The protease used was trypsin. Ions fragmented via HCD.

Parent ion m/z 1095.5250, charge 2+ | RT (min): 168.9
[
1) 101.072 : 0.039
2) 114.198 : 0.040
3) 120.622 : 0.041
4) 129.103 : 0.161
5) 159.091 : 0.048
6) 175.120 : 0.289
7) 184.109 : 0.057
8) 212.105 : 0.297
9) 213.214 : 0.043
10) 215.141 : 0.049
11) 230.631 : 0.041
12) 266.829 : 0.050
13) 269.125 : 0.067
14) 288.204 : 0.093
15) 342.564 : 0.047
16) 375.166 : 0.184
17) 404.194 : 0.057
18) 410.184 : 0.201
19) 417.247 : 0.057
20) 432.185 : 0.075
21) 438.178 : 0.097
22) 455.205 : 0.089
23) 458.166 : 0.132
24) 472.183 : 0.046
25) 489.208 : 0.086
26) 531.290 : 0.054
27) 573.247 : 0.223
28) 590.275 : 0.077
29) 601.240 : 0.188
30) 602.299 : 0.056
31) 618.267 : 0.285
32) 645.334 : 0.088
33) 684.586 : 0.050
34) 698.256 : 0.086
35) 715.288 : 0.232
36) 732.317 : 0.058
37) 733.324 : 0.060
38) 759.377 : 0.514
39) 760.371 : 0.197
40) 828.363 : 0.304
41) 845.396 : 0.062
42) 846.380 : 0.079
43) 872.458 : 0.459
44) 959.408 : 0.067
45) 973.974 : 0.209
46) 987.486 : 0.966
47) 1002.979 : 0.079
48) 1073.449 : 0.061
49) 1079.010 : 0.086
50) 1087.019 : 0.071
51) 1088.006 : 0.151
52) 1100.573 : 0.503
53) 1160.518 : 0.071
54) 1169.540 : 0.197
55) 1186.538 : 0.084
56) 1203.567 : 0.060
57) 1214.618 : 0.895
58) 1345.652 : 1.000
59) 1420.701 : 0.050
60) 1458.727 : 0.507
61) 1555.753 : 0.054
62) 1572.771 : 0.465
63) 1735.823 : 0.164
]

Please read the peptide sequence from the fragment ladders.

The precursor is at m/z 1095.5250, its charge is 2+, and its neutral mass is 2189.035 Da.

y series, C-terminal end first, starting from the mass of water plus a proton (19.018):
y1 175.120: +156.102 = R
y2 288.204: +113.084 = L/I
y3 417.247: +129.043 = E
y4 531.290: +114.043 = N
y5 645.334: +114.044 = N
y6 759.377: +114.043 = N
y7 872.458: +113.081 = L/I
y8 987.486: +115.028 = D
y9 1100.573: +113.087 = L/I
y10 1214.618: +114.045 = N
y11 1345.652: +131.034 = M
y12 1458.727: +113.075 = L/I
y13 1572.771: +114.044 = N
Remaining mass between the last y ion and MH+: 617.27 = unidentified residues

b series, read from the N-terminus, starting from a proton (1.007):
b(n) 455.205: +454.198 = unidentified residues
b(n) 618.267: +163.062 = Y
b(n) 732.317: +114.050 = N
b(n) 845.396: +113.079 = L/I
b(n) 1203.567: +358.171 = unidentified residues

Result: (454.198 Da)YNLMNLDLNNNELR, incomplete where a mass is shown. Leu and Ile weigh the same, so both are written L.

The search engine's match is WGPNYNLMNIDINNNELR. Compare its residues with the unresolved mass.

454.198 = WGPN (calculated 454.196)
Its calculated mass is 2189.032 Da, and the precursor gives 2189.035.

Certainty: 99%
Assignments: 159.091 imm(W), 175.120 y1, 184.109 int. PN-CO, 212.105 int. PN, 269.125 int. GPN, 288.204 y2, 375.166 int. PNY, 417.247 y3, 438.178 b4-NH3, 455.205 b4, 472.183 int. NNNE, 489.208 int. PNYN, 531.290 y4, 590.275 a5, 601.240 b5-NH3, 602.299 int. PNYNL, 618.267 b5, 645.334 y5, 715.288 b6-NH3, 732.317 b6, 759.377 y6, 828.363 b7-NH3, 845.396 b7, 872.458 y7, 959.408 b8-NH3, 973.974 y16++, 987.486 y8, 1073.449 b9-NH3, 1087.019 precursor-NH3++, 1100.573 y9, 1186.538 b10-NH3, 1203.567 b10, 1214.618 y10, 1345.652 y11, 1458.727 y12, 1555.753 y13-NH3, 1572.771 y13